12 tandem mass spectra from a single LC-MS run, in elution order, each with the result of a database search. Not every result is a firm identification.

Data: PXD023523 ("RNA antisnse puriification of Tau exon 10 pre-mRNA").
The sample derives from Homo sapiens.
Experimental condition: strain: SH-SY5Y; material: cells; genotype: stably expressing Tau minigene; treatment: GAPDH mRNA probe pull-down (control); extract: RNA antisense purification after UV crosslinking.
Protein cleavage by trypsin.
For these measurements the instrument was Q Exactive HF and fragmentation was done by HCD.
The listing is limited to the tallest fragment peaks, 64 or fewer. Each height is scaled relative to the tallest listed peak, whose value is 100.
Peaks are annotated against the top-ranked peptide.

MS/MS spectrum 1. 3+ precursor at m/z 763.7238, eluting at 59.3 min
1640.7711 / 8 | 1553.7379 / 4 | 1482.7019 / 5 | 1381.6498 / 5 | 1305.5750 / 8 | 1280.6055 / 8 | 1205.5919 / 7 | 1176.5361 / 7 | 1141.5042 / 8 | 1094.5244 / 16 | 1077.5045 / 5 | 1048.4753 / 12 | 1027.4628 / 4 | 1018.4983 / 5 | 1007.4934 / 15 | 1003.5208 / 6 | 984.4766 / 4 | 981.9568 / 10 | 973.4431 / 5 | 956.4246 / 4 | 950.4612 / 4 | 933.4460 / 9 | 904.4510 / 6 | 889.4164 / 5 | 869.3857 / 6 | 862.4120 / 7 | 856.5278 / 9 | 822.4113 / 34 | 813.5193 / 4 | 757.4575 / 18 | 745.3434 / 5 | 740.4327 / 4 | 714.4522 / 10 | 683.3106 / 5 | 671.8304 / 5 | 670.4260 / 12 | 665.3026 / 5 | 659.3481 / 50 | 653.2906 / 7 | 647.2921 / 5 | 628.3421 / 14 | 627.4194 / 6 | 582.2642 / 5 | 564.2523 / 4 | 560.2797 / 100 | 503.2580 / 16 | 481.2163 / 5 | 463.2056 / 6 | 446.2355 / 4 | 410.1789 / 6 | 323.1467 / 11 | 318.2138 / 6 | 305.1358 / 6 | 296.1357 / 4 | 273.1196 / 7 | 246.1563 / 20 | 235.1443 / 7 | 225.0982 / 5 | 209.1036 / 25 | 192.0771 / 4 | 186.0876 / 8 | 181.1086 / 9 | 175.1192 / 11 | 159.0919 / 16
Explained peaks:
318.2138: y2
628.3421: b5
653.2906: b11²⁺
670.4260: y6
740.4327: y7-NH3
757.4575: y7
822.4113: y15-H2O²⁺
856.5278: y8
862.4120: b7
933.4460: b8
984.4766: b9-CH4SO
1007.4934: y18-H2O²⁺
1048.4753: b9
1176.5361: b10
1305.5750: b11
Proposed peptide: TRELQSM(ox)ADQEQVSPAAIK(carb)K [85%]; else TRELQSM(ox)ADQEQVSPAAIKK(carb) [5%]
Positional isomers that this scan does not fully resolve.
Mods: oxidation on M7 and carbamylation on K19 | Molecular formula: C94H161N29O35S | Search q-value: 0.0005 | Observed mass: 2288.150 Da

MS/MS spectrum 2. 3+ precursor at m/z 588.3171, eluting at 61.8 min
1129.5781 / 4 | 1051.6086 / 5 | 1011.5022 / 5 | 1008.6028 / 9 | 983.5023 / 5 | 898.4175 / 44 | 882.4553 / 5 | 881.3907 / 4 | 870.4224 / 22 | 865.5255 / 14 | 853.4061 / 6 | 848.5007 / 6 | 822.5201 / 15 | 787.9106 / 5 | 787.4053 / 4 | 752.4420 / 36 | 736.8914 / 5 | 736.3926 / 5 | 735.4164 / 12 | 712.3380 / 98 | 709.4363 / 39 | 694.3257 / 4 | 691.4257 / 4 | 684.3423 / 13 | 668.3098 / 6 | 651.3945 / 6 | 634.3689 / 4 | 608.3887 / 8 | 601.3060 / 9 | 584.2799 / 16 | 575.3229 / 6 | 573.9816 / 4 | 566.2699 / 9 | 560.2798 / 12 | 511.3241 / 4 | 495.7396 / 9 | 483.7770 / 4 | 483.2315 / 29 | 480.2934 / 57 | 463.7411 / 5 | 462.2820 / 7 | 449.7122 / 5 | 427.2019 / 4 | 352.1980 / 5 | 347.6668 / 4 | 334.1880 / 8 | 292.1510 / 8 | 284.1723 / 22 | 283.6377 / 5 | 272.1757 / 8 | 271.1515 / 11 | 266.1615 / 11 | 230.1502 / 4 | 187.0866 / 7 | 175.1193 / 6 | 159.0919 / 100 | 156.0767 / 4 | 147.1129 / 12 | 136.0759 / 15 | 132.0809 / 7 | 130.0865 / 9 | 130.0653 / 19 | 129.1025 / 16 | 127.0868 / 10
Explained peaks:
129.1025: y1-H2O
130.0865: y1-NH3
147.1129: y1
159.0919: immonium W
266.1615: y2-H2O
271.1515: b2
283.6377: b5-H2O²⁺
284.1723: y2
334.1880: internal PVH
347.6668: b6-H2O²⁺
449.7122: b7²⁺
462.2820: y4-H2O
480.2934: y4
483.2315: b4
566.2699: b5-H2O
584.2799: b5
634.3689: y5-NH3
651.3945: y5
684.3423: a6
694.3257: b6-H2O
712.3380: b6
735.4164: y6-NH3
752.4420: y6
848.5007: y7-NH3
865.5255: y7
870.4224: a7
881.3907: b7-NH3
898.4175: b7
983.5023: a8
1011.5022: b8
1051.6086: y8
Proposed peptide: RNPDTQWITK(carb)PVHK [90%]
Mods: carbamylation on K10 | Molecular formula: C78H123N25O22 | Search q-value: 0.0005 | Observed mass: 1761.929 Da

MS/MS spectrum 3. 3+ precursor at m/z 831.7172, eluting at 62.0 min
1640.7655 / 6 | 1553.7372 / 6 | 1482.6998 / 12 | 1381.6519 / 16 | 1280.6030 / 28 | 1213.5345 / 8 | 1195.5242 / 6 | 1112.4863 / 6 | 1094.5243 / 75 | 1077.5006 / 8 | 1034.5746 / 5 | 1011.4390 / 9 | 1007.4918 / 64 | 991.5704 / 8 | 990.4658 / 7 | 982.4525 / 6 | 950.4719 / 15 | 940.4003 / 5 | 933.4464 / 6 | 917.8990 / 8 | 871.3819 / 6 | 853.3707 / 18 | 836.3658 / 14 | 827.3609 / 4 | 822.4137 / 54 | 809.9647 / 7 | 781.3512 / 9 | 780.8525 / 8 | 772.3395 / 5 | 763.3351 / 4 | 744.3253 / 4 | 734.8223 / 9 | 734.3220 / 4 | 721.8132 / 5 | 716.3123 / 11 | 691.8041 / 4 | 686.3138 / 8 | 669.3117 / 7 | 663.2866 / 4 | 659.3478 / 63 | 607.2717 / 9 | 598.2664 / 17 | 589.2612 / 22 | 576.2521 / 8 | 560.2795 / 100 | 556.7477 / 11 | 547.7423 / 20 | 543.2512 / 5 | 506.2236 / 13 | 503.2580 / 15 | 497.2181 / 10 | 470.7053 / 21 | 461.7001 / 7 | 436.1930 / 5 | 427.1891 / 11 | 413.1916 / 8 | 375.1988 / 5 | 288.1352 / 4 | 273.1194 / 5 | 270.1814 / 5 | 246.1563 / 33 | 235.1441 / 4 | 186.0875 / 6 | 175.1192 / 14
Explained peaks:
175.1192: y1
186.0875: internal GQ
246.1563: y2
273.1194: internal SGQ
288.1352: internal TW
375.1988: y3
427.1891: b7²⁺
461.7001: b8-H2O²⁺
470.7053: b8²⁺
497.2181: b9-H2O²⁺
503.2580: y5
506.2236: b9²⁺
543.2512: y6-NH3
547.7423: b10-H2O²⁺
556.7477: b10²⁺
560.2795: y6
598.2664: b11-H2O²⁺
607.2717: b11²⁺
659.3478: y7
691.8041: b12-NH3²⁺
716.3123: b6
734.8223: b13-H2O²⁺
763.3351: b14-H2O²⁺
772.3395: b14²⁺
822.4137: y8
827.3609: b15-H2O²⁺
836.3658: b15²⁺
853.3707: b7
917.8990: b16²⁺
933.4464: y9-NH3
940.4003: b8
950.4719: y9
990.4658: y10-NH3
1007.4918: y10
1011.4390: b9
1077.5006: y11-NH3
1094.5243: y11
1112.4863: b10
1195.5242: b11-H2O
1213.5345: b11
1280.6030: y12
1381.6519: y13
1482.6998: y14
1553.7372: y15
1640.7655: y16
Proposed peptide: NNYRN(-nh3)AHSATTWSGQYVGGAEAR [25%]; else N(-nh3)NYRNAHSATTWSGQYVGGAEAR [25%]; else NN(-nh3)YRNAHSATTWSGQYVGGAEAR [25%]
Positional isomers that this scan does not fully resolve.
Observed mass: 2492.130 Da

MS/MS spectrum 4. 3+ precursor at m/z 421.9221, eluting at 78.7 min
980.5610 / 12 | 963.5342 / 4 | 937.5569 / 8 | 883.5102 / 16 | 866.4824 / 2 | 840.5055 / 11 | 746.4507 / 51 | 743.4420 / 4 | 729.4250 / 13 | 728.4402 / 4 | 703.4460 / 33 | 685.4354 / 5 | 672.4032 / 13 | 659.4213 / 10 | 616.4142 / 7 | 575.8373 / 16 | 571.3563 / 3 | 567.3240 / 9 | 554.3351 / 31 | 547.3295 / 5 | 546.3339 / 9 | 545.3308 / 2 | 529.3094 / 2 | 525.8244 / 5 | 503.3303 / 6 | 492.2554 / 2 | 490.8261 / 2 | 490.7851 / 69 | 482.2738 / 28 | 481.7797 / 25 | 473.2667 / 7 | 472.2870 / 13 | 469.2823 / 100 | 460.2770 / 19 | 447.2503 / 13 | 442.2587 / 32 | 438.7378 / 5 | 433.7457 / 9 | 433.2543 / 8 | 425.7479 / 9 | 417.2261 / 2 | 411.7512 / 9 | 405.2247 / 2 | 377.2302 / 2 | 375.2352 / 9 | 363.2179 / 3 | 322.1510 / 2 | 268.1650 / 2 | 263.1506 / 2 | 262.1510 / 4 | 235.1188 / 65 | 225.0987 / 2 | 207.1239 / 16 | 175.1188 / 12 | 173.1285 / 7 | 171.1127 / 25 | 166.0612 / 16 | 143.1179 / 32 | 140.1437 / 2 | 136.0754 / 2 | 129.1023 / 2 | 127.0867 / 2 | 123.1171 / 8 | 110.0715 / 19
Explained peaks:
110.0715: immonium H
143.1179: a2
171.1127: b2
175.1188: y1
207.1239: internal PH-CO
225.0987: internal HS
235.1188: internal PH
262.1510: y2
268.1650: internal GLP
322.1510: internal PHS
375.2352: y3
405.2247: internal GLPH
433.2543: y7-H2O²⁺
433.7457: y7-NH3²⁺
442.2587: y7²⁺
481.7797: y8-H2O²⁺
482.2738: y8-NH3²⁺
490.7851: y8²⁺
529.3094: y4-NH3
546.3339: y4
547.3295: y9²⁺
567.3240: y10-NH3²⁺
575.8373: y10²⁺
659.4213: y5
728.4402: y6-H2O
729.4250: y6-NH3
746.4507: y6
866.4824: y7-NH3
883.5102: y7
963.5342: y8-NH3
980.5610: y8
Proposed peptide: IGLPHSIK(carb)LSR [90%]
Mods: carbamylation on K8 | Molecular formula: C56H98N18O15 | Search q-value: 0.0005 | Observed mass: 1262.744 Da

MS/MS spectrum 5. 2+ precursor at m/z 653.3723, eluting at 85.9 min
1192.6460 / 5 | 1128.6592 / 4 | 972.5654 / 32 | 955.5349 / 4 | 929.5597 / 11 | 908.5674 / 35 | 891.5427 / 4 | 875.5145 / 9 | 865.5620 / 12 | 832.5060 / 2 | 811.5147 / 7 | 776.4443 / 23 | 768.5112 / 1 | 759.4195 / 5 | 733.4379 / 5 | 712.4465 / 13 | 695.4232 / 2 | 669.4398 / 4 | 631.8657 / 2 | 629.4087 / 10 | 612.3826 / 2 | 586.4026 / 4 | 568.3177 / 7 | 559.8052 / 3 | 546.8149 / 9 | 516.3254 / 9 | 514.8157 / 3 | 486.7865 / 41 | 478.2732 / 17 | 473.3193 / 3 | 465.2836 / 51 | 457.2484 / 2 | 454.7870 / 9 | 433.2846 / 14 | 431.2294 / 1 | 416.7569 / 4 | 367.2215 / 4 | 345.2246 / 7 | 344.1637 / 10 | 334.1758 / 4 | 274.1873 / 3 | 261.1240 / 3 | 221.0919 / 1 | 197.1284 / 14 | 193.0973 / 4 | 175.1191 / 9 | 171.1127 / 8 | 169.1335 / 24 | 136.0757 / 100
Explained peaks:
136.0757: immonium Y
169.1335: internal PV-CO
171.1127: b2
175.1191: y1
193.0973: internal GY-CO
197.1284: internal PV
221.0919: internal GY
261.1240: internal YP
274.1873: y2
334.1758: b3
344.1637: internal PVM(ox)
345.2246: y3
431.2294: b4
454.7870: y8-CH4SO²⁺
457.2484: internal PVM(ox)I
478.2732: y8-NH3²⁺
486.7865: y8²⁺
516.3254: y4
559.8052: y9-NH3²⁺
568.3177: y9²⁺
612.3826: y5-NH3
629.4087: y5
712.4465: y6-CH4SO
759.4195: y6-NH3
776.4443: y6
811.5147: y7-CH4SO
875.5145: y7
908.5674: y8-CH4SO
955.5349: y8-NH3
972.5654: y8
1128.6592: y10-CH4SO
1192.6460: y10
Proposed peptide: IGYPVM(ox)IK(carb)AVR [90%]
Mods: oxidation on M6 and carbamylation on K8 | Molecular formula: C59H100N16O15S | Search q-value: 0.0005 | Observed mass: 1304.730 Da

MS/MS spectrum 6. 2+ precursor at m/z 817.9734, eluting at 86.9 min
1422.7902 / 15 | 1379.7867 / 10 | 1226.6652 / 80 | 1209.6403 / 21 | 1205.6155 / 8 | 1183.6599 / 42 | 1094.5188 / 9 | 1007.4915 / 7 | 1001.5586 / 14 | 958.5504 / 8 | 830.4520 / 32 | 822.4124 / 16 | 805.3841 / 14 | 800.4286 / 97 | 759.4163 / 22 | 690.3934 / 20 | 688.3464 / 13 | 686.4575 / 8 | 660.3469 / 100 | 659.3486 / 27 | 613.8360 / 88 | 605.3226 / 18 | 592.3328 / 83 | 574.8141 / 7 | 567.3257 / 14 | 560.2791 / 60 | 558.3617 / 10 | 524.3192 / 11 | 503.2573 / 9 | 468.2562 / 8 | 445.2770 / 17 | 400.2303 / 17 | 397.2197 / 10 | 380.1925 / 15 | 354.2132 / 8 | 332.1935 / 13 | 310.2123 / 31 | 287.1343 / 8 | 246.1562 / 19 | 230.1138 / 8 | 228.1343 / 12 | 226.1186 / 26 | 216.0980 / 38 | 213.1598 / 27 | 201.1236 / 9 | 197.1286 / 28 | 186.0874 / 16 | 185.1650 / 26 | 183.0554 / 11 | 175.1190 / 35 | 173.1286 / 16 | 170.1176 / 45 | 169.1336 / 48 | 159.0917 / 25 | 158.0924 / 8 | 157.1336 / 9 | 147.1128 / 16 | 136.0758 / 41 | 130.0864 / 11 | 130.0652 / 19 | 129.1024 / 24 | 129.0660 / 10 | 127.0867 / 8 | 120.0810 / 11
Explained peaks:
136.0758: immonium Y
158.0924: y1-NH3
175.1190: y1
185.1650: a2
213.1598: b2
310.2123: b3
397.2197: internal PQK(carb)
400.2303: y3
468.2562: internal PQK(carb)A
567.3257: internal PQK(carb)AV
605.3226: y10-NH3²⁺
613.8360: y10²⁺
660.3469: y5
759.4163: y6
830.4520: y7
1001.5586: y8
1209.6403: y10-NH3
1226.6652: y10
1422.7902: y12
Proposed peptide: VLPVPQK(carb)AVPYPQR [90%]
Mods: carbamylation on K7 | Molecular formula: C76H123N21O19 | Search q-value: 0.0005 | Observed mass: 1633.932 Da

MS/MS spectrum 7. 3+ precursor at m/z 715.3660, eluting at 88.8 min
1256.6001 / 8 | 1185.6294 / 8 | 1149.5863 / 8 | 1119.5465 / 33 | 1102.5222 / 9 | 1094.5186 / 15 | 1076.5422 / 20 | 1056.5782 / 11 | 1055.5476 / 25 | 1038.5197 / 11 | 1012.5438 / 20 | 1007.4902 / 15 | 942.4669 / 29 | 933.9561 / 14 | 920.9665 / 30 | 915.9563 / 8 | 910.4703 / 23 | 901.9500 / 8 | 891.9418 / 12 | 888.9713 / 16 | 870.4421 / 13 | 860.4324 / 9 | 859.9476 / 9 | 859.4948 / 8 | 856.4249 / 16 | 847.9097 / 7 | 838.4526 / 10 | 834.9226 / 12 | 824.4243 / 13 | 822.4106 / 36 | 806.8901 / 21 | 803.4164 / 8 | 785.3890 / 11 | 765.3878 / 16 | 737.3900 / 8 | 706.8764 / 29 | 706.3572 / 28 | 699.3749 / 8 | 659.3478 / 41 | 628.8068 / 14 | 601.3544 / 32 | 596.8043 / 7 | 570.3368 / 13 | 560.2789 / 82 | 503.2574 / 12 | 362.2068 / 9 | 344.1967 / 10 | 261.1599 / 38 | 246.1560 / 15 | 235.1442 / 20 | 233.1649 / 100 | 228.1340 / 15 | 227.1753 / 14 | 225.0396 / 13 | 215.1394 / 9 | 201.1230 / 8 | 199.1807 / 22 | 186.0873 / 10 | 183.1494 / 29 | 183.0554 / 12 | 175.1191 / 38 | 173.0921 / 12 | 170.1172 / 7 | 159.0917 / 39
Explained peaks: none
Proposed peptide: unidentified
Observed mass: 2143.076 Da

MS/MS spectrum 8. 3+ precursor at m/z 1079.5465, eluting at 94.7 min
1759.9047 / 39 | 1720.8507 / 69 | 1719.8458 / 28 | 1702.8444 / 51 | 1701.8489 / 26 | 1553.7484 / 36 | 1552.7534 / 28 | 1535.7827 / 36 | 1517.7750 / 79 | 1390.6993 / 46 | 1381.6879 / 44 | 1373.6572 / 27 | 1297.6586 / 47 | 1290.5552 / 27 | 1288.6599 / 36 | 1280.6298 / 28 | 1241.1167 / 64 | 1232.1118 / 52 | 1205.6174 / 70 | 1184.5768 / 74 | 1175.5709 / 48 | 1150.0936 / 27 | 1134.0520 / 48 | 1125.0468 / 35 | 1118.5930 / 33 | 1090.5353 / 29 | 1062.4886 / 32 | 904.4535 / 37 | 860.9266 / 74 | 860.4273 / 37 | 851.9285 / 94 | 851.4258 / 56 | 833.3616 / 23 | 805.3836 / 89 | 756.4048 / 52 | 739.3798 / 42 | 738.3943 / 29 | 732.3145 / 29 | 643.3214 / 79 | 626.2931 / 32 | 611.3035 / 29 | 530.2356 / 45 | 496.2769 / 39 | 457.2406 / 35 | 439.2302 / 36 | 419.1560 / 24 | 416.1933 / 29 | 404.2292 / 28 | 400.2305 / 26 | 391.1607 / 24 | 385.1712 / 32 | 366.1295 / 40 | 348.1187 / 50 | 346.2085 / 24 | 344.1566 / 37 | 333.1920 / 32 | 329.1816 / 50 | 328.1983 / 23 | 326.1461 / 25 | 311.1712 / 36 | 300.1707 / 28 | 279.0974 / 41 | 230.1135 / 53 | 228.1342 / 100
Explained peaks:
228.1342: b2
230.1135: internal TQ
300.1707: internal WL
311.1712: b3-H2O
326.1461: internal NTQ-H2O
329.1816: b3
344.1566: internal NTQ
416.1933: internal TQW
439.2302: b4-H2O
457.2406: b4
496.2769: y4
530.2356: internal NTQW
611.3035: y5
626.2931: b5-NH3
643.3214: b5
738.3943: b6-H2O
739.3798: b6-NH3
756.4048: b6
805.3836: y7
851.9285: y15-H2O²⁺
904.4535: y8
1090.5353: y20²⁺
1118.5930: y10
1125.0468: y21-H2O²⁺
1134.0520: y21²⁺
1175.5709: y22-H2O²⁺
1184.5768: y22²⁺
1205.6174: y11
1232.1118: y23-H2O²⁺
1241.1167: y23²⁺
1288.6599: y24-H2O²⁺
1297.6586: y24²⁺
1381.6879: y25-H2O²⁺
1390.6993: y25²⁺
1517.7750: y13-H2O
1535.7827: y13
1553.7484: y28-NH3²⁺
1701.8489: b16
1702.8444: y15-H2O
Proposed peptide: INTQWLLTSGTTEANAW(ox)KSTLVGHDTFTK [75%]
Observed mass: 3235.618 Da

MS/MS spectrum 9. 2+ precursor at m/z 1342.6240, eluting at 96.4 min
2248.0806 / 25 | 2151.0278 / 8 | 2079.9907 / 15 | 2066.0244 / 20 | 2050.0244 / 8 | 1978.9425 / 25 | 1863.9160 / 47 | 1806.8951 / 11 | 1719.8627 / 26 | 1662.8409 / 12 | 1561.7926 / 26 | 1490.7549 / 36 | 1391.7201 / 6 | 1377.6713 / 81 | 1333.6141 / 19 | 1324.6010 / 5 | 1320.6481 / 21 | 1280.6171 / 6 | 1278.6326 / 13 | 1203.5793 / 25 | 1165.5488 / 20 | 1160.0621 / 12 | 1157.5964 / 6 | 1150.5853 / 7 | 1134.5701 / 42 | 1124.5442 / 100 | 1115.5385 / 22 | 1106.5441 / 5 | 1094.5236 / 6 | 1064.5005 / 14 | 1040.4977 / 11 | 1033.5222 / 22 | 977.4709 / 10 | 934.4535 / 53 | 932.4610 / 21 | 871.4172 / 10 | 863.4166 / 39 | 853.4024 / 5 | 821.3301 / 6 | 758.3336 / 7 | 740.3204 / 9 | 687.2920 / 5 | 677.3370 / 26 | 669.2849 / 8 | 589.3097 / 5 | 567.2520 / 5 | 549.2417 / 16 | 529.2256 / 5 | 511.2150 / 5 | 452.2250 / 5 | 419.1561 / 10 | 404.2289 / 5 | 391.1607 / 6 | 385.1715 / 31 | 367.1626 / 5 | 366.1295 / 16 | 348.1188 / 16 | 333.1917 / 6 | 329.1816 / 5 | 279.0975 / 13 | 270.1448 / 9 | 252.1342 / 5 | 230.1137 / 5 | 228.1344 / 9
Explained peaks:
230.1137: internal GTA
252.1342: internal PAT-H2O
270.1448: internal PAT
279.0975: b2
348.1188: b3-H2O
366.1295: b3
385.1715: internal PATD
419.1561: b4-H2O
452.2250: y3
529.2256: internal PATDGS
549.2417: y4
677.3370: y5
821.3301: b8
863.4166: y6
932.4610: y17²⁺
934.4535: y7
1033.5222: y8
1040.4977: y19²⁺
1115.5385: y21-H2O²⁺
1124.5442: y21²⁺
1134.5701: y9
1160.0621: y22²⁺
1203.5793: y23²⁺
1320.6481: y10
1333.6141: prec-H2O²⁺
1377.6713: y11
1490.7549: y12
1561.7926: y13
1662.8409: y14
1719.8627: y15
1806.8951: y16
1863.9160: y17
1978.9425: y18
2079.9907: y19
2151.0278: y20
2248.0806: y21
Proposed peptide: YDSAPATDGSGTALGWTVAWKN(-nh3)NYR [70%]
Observed mass: 2683.233 Da

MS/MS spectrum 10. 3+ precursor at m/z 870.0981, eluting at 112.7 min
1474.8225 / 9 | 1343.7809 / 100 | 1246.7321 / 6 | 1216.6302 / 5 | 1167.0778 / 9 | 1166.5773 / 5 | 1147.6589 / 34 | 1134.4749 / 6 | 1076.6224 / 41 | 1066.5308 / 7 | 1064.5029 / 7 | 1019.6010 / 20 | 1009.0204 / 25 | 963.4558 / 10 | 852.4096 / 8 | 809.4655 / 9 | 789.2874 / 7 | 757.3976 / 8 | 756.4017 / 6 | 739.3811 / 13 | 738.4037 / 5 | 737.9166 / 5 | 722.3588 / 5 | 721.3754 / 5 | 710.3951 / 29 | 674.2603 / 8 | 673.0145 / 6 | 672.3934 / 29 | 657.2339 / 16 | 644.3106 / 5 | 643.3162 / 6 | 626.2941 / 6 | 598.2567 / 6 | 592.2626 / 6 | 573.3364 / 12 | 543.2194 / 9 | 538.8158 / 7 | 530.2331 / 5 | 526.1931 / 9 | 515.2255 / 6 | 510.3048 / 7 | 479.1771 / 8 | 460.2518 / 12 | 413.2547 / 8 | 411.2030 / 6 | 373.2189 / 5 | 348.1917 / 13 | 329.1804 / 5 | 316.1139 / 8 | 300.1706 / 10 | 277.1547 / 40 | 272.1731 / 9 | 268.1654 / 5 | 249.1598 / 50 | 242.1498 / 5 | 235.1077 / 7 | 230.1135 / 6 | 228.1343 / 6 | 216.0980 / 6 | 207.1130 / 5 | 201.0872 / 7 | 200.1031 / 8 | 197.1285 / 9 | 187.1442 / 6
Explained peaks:
197.1285: internal PV
201.0872: internal AE
207.1130: internal YA-CO
228.1343: internal VAG
235.1077: internal YA
249.1598: a2
268.1654: internal PVA
272.1731: y2
277.1547: b2
316.1139: internal AED
348.1917: b3
373.2189: y3
460.2518: y4
479.1771: internal YAED
510.3048: y9²⁺
538.8158: y10²⁺
543.2194: internal PSN(-nh3)NF
573.3364: y5
592.2626: b5
672.3934: y13²⁺
674.2603: internal PSN(-nh3)NFM
710.3951: y6
737.9166: y14²⁺
809.4655: y7
1009.0204: y19²⁺
1019.6010: y9
1066.5308: y20²⁺
1076.6224: y10
1134.4749: b10
1147.6589: y11
1166.5773: y22²⁺
1167.0778: y22²⁺ iso1
1246.7321: y12
1343.7809: y13
1474.8225: y14
Proposed peptide: IYAEDPSN(-nh3)NFMPVAGPLVHLSTPR [35%]; else IYAEDPSNN(-nh3)FMPVAGPLVHLSTPR [35%]
Positional isomers that this scan does not fully resolve.
Observed mass: 2607.272 Da

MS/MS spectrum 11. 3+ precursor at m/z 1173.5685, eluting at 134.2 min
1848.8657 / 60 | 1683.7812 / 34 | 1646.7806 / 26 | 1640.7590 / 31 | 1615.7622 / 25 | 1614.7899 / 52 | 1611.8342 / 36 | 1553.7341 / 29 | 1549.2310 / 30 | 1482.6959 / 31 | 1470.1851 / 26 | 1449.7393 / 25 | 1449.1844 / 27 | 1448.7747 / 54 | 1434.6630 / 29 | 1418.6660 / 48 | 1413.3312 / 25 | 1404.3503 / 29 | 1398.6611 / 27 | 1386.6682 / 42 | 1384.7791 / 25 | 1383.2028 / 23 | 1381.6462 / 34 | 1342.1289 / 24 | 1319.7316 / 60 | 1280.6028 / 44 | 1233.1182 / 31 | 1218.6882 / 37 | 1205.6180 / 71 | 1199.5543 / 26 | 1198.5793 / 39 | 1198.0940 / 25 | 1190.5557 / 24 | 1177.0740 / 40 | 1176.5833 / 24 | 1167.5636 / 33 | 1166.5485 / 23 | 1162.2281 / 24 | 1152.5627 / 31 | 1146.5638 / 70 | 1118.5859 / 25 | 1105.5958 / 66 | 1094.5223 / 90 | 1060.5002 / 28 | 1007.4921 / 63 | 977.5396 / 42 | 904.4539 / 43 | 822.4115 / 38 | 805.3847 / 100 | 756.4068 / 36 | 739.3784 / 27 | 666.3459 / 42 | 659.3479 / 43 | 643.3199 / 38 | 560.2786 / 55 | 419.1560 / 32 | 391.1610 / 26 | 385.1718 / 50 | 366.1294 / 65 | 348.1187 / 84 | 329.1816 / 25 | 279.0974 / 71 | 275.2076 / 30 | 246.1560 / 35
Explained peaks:
275.2076: y2
666.3459: b6-NH3
977.5396: y8
1105.5958: y9
1167.5636: prec-H2O³⁺
1218.6882: y10
1319.7316: y11
1384.7791: y12-CH4SO
1386.6682: y23-CH4SO²⁺
1418.6660: y23²⁺
1448.7747: y12
1611.8342: y13
Proposed peptide: QVLDNLTM(diox)EKSDLEMQYETLQEELM(ox)ALKK [25%]; else QVLDNLTMEKSDLEM(diox)QYETLQEELM(ox)ALKK [15%]
Positional isomers that this scan does not fully resolve.
Observed mass: 3517.684 Da

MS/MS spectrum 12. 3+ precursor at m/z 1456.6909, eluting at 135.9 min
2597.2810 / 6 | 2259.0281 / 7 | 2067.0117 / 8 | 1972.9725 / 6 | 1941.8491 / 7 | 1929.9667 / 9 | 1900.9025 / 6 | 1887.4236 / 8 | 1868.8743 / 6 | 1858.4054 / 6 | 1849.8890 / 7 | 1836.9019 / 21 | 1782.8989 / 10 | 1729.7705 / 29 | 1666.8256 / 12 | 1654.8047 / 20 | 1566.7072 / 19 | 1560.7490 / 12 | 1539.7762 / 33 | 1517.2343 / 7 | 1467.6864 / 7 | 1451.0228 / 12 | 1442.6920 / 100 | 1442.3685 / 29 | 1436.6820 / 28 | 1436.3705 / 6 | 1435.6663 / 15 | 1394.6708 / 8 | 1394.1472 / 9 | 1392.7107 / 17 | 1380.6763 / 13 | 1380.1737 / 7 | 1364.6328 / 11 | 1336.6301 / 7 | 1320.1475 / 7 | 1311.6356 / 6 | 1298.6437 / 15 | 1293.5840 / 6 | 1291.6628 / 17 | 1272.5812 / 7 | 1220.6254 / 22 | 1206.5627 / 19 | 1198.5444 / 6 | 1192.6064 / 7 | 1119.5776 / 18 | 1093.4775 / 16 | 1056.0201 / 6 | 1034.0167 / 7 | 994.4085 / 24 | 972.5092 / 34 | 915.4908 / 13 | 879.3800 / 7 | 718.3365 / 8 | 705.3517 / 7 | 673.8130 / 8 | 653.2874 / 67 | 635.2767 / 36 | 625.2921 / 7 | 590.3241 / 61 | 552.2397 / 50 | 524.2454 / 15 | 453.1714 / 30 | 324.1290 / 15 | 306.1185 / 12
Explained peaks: none
Proposed peptide: not identified
Observed mass: 4367.051 Da